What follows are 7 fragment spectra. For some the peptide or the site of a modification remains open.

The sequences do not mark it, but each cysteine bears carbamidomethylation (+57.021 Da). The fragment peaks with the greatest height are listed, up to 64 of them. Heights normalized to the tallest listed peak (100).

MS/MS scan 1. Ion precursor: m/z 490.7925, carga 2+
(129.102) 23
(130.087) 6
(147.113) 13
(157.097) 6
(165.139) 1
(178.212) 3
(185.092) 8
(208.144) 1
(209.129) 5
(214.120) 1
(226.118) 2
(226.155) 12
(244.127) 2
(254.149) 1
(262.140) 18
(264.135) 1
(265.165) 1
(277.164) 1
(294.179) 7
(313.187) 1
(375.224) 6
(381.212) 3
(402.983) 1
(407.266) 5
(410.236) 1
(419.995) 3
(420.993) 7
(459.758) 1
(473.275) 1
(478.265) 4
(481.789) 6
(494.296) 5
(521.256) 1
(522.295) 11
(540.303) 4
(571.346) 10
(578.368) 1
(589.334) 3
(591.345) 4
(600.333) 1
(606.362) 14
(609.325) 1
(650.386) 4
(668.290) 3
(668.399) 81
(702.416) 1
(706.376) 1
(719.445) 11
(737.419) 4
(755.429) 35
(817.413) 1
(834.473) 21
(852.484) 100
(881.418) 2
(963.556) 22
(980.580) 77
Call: KPSPPVIDK - 0.90
Calculated mass: 979.5702 Da; Mass error: +0.2 ppm; Bonds covered: 8 of 8
What each peak is:
(129.102) 23 y1-H2O
(130.087) 6 y1-NH3
(147.113) 13 y1
(157.097) 6 int PS-CO
(165.139) 1 unassigned
(178.212) 3 unassigned
(185.092) 8 int PS
(208.144) 1 b2-H2O
(209.129) 5 b2-NH3
(214.120) 1 unassigned
(226.118) 2 unassigned
(226.155) 12 b2
(244.127) 2 y2-H2O
(254.149) 1 b5 2+
(262.140) 18 y2
(264.135) 1 unassigned
(265.165) 1 unassigned
(277.164) 1 unassigned
(294.179) 7 int PPV
(313.187) 1 b3
(375.224) 6 y3
(381.212) 3 int SPPV
(402.983) 1 unassigned
(407.266) 5 int PPVI
(410.236) 1 b4
(419.995) 3 unassigned
(420.993) 7 unassigned
(459.758) 1 unassigned
(473.275) 1 unassigned
(478.265) 4 int PSPPV
(481.789) 6 prec-H2O 2+
(494.296) 5 unassigned
(521.256) 1 unassigned
(522.295) 11 int PPVID
(540.303) 4 unassigned
(571.346) 10 y5
(578.368) 1 a6
(589.334) 3 b6-NH3
(591.345) 4 unassigned
(600.333) 1 unassigned
(606.362) 14 b6
(609.325) 1 unassigned
(650.386) 4 y6-H2O
(668.290) 3 unassigned
(668.399) 81 y6
(702.416) 1 b7-NH3
(706.376) 1 unassigned
(719.445) 11 b7
(737.419) 4 y7-H2O
(755.429) 35 y7
(817.413) 1 unassigned
(834.473) 21 b8
(852.484) 100 y8
(881.418) 2 unassigned
(963.556) 22 unassigned
(980.580) 77 prec

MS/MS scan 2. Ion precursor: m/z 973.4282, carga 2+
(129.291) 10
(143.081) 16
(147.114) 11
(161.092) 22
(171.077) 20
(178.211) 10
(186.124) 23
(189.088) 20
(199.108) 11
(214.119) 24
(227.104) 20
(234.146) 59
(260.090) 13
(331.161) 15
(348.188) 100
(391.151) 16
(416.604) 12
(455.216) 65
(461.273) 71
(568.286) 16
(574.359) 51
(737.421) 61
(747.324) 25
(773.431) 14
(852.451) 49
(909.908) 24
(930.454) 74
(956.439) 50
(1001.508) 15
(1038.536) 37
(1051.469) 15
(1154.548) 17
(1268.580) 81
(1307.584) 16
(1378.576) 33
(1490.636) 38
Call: no peptide assigned

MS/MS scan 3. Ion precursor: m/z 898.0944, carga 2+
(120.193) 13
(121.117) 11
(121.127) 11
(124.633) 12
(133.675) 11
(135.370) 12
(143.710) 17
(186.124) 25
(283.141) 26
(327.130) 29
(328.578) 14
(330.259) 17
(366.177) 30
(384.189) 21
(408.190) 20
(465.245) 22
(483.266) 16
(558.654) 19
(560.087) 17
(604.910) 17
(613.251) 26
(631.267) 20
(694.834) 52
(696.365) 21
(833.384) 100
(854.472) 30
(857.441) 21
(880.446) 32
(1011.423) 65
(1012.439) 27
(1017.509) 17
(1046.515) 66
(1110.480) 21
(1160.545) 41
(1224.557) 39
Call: none found

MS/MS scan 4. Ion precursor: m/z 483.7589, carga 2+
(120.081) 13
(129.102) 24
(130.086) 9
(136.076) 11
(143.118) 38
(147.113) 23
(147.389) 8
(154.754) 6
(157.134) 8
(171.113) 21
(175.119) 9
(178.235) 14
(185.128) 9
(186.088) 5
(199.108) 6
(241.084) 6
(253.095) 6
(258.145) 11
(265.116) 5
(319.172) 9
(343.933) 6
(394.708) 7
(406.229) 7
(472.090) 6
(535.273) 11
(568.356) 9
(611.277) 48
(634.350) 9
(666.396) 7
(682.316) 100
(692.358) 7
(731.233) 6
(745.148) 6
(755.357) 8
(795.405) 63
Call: no confident match

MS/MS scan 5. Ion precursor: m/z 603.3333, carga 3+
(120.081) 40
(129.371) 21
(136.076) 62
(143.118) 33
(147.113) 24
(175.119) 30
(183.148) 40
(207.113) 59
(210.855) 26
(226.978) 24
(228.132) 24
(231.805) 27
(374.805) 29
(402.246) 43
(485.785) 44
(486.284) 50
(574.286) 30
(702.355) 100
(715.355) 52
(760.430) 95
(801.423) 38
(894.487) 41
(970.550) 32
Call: no confident match

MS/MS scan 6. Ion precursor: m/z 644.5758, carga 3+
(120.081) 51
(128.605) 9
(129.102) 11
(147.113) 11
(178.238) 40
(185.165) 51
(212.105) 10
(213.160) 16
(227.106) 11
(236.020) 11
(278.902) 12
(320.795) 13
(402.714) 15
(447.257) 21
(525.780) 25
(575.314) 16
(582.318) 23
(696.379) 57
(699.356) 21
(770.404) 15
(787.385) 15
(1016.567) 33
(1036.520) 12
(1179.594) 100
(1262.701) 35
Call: no peptide assigned

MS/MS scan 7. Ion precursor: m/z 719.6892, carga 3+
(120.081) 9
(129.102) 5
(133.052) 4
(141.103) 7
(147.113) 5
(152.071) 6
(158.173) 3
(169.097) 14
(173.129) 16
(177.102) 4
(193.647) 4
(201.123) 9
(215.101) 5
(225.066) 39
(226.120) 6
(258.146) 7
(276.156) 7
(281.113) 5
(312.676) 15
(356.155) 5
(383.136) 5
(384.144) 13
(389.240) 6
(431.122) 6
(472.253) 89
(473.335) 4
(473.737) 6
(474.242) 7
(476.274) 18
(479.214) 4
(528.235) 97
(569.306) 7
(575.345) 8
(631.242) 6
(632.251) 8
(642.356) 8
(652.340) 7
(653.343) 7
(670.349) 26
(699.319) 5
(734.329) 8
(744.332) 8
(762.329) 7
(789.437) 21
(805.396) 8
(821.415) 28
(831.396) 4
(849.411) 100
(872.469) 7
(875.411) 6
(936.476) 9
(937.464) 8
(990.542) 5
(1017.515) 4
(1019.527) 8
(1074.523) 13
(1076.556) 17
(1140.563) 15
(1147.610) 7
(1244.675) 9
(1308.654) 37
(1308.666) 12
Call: EDKHWLKLEEM[Oxidation]EPISEK - 0.40; else something else - 0.60
What each peak is:
(120.081) 9 unassigned
(129.102) 5 y1-H2O
(133.052) 4 unassigned
(141.103) 7 unassigned
(147.113) 5 y1
(152.071) 6 unassigned
(158.173) 3 unassigned
(169.097) 14 unassigned
(173.129) 16 unassigned
(177.102) 4 unassigned
(193.647) 4 unassigned
(201.123) 9 unassigned
(215.101) 5 unassigned
(225.066) 39 unassigned
(226.120) 6 unassigned
(258.146) 7 y2-H2O
(276.156) 7 y2
(281.113) 5 unassigned
(312.676) 15 unassigned
(356.155) 5 unassigned
(383.136) 5 unassigned
(384.144) 13 unassigned
(389.240) 6 unassigned
(431.122) 6 unassigned
(472.253) 89 unassigned
(473.335) 4 unassigned
(473.737) 6 unassigned
(474.242) 7 unassigned
(476.274) 18 y4
(479.214) 4 unassigned
(528.235) 97 unassigned
(569.306) 7 unassigned
(575.345) 8 unassigned
(631.242) 6 unassigned
(632.251) 8 unassigned
(642.356) 8 unassigned
(652.340) 7 unassigned
(653.343) 7 unassigned
(670.349) 26 unassigned
(699.319) 5 unassigned
(734.329) 8 unassigned
(744.332) 8 unassigned
(762.329) 7 unassigned
(789.437) 21 unassigned
(805.396) 8 unassigned
(821.415) 28 unassigned
(831.396) 4 y7-H2O
(849.411) 100 y7
(872.469) 7 unassigned
(875.411) 6 unassigned
(936.476) 9 unassigned
(937.464) 8 unassigned
(990.542) 5 unassigned
(1017.515) 4 unassigned
(1019.527) 8 unassigned
(1074.523) 13 unassigned
(1076.556) 17 unassigned
(1140.563) 15 unassigned
(1147.610) 7 unassigned
(1244.675) 9 unassigned
(1308.654) 37 b10
(1308.666) 12 unassigned

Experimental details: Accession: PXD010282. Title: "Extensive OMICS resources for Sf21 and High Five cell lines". Organisms in this study: Spodoptera frugiperda and Trichoplusia ni. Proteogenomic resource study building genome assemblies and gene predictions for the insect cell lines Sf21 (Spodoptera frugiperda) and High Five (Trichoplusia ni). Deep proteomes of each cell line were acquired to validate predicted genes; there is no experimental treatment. Digestion was done with trypsin. These are deconvoluted peaks, so an ion of higher charge, the precursor included, can appear at its 1+ m/z.